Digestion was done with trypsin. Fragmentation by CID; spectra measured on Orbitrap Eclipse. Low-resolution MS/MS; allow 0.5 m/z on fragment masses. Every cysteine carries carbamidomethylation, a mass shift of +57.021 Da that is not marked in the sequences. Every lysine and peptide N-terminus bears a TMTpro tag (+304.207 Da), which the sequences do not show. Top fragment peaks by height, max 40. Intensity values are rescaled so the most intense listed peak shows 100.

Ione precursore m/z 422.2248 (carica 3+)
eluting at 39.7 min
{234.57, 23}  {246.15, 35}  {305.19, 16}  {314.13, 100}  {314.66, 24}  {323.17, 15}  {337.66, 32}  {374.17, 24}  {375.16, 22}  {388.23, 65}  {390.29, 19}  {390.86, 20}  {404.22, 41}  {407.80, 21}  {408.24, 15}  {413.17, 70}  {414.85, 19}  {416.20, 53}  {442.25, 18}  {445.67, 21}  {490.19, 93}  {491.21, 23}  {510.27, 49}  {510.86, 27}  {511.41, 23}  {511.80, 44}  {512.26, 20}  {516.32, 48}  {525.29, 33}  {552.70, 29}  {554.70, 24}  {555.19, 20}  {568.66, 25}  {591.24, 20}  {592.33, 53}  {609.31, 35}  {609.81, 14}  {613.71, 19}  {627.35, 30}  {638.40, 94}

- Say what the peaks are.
  y2	246.15
y3	375.16
y4	490.19
y5	627.35
y5²⁺	314.13
b2	525.29
b3	638.40
b4²⁺	388.23
b5²⁺	445.67
b6²⁺	510.27
prec-H2O³⁺	416.20
y4 13C	491.21

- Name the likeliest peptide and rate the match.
  YGLHDEAR
Assignment confidence: 0.99

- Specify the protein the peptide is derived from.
  Glycogen debranching enzyme (KY5_2555c, A0A291Q7W4), residues 588 to 595.

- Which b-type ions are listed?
  b2, b3, b4, b5 and b6.

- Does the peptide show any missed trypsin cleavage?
  The peptide contains none.